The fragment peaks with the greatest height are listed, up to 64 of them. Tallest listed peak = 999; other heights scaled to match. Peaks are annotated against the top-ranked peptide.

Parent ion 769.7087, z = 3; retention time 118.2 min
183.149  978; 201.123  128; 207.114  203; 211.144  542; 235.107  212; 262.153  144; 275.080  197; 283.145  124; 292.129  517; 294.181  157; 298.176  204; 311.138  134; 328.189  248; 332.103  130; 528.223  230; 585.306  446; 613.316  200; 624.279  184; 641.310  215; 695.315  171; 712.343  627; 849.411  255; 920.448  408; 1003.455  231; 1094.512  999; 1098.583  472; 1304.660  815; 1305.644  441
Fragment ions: 294.181 y2; 585.306 y4; 849.411 y6; 920.448 y7; 1094.512 y9; 1304.660 y11; 275.080 b2; 332.103 b3; 528.223 b5; 641.310 b6; 712.343 b7; 1003.455 b9; 624.279 b6-NH3; 695.315 b7-NH3; 613.316 a6; 183.149 PL-CO internal; 201.123 LS internal; 207.114 AY-CO internal; 211.144 PL internal; 235.107 AY internal; 292.129 YQ internal; 298.176 PLS internal
Call: NC[Carbamidomethyl]GPVIAYQPLSSATYYQFK, 0.99
Mods: carbamidomethylation on C2
Molecular formula: C106H155N25O31S
Calculated mass: 2306.1042 Da
Precursor mass error: +0.1 ppm
Explained intensity: 84%
Cleavages seen: 11 of 19
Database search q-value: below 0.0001
Source protein: Peptidase A1 domain-containing protein (asp-2, Q86NE0)
Location: 275-294

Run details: Biological source: Caenorhabditis elegans. The study asks how C. elegans encodes a learned salt concentration, and seeks neuronal targets of the kinase PKC-1. Neuron-specific proteins were biotinylated by pan-neuronal TurboID and enriched with streptavidin. Total and phosphopeptide profiles were then compared between pkc-1 loss-of-function mutants and worms expressing gain-of-function pkc-1 pan-neuronally, in triplicate. Young adult worms sonicated in PTS buffer; biotinylated proteins enriched on streptavidin agarose; reduced, alkylated, trypsin digested, detergent removed, C18 desalted. Sample details: material: whole animals, neuronal proteins labelled by TurboID; genotype: pan-neuronal pkc-1(A160E) gain of function; pan-neuronal TurboID; time: young adult; extract: streptavidin-enriched proteins, total peptides. Proteins were subjected to digestion with trypsin. The fragmentation method was HCD, and the measurements were made on Q Exactive HF.